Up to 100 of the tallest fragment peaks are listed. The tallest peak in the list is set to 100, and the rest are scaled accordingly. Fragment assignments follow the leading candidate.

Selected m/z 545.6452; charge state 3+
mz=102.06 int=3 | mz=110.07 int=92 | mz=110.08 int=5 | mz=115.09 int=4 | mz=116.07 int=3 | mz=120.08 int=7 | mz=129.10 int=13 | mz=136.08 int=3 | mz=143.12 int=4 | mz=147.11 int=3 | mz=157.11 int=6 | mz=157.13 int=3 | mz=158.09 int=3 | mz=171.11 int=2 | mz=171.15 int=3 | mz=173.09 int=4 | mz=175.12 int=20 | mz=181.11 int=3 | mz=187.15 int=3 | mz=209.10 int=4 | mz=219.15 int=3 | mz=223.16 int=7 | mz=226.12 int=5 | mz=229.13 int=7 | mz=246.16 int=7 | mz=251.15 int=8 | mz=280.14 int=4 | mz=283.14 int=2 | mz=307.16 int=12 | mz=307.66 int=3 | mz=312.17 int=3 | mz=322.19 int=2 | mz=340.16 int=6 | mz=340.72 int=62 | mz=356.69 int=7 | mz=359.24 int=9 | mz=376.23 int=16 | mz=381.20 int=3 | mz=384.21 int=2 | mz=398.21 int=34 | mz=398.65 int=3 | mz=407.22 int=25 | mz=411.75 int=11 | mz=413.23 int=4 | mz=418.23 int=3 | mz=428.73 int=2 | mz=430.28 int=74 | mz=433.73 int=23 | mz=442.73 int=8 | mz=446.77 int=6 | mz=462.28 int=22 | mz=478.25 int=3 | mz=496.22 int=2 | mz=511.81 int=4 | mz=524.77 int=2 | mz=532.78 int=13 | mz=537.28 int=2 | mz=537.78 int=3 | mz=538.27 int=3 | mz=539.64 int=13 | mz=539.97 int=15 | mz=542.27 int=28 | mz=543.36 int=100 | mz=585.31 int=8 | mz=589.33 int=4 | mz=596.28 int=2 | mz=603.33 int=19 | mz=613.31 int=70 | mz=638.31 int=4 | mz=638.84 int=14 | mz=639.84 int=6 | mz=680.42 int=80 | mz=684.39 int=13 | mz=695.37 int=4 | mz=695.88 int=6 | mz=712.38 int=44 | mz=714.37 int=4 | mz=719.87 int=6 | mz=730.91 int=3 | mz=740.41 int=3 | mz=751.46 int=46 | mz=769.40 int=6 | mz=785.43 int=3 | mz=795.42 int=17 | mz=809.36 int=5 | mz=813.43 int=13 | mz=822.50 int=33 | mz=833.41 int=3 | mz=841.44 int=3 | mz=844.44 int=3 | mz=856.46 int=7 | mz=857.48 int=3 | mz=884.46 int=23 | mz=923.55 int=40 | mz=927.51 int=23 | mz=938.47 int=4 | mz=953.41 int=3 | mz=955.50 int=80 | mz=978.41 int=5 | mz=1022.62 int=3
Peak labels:
mz,ion
102.06,Imm-E
110.07,Imm-H
143.12,internal AV-CO
157.11,y1-H2O
158.09,y1-NH3
171.11,internal AV
173.09,internal TA
175.12,y1
181.11,internal AH-CO
209.10,internal AH
223.16,internal HL-CO
229.13,y2-NH3
246.16,y2
251.15,internal HL
280.14,internal AAH
307.16,b6++
322.19,internal AHL
340.72,y6++
356.69,b7++
359.24,y3
376.23,y7++
398.21,b8-H2O++
407.22,b8++
411.75,y8++
413.23,b4
430.28,y4
433.73,b9-H2O++
442.73,b9++
462.28,y9++
478.25,b10++
511.81,y10++
537.78,b11-H2O++
538.27,b11-NH3++
539.64,precursor-H2O+++
539.97,precursor-NH3+++
542.27,b5
543.36,y5
585.31,a6
596.28,b6-NH3
603.33,b12++
613.31,b6
638.84,b13++
680.42,y6
712.38,b7
730.91,b15++
751.46,y7
785.43,a8
795.42,b8-H2O
813.43,b8
822.50,y8
884.46,b9
923.55,y9
927.51,a10
938.47,b10-NH3
955.50,b10
1022.62,y10
Call: RQGAEAVTAAHLALAR 99%
Modified residues: none | Elemental formula: C69H119N25O21 | Mass error: +7.7 ppm | Share of listed intensity explained: 86% | Bonds covered: 12 of 15 | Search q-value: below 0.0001 | Precursor neutral mass: 1633.914 Da

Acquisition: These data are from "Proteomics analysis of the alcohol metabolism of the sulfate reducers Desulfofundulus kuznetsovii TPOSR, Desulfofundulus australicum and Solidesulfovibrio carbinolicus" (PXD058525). Experimental condition: material: cells; genotype: wild type; treatment: electron donor: methanol; dose: 20 mM; medium: sulfate basal medium with cobalt and vitamin B12; time: mid-exponential phase. Peptides were produced with trypsin as the protease. The mass spectrometer used was Orbitrap Exploris 480, with HCD as the fragmentation method.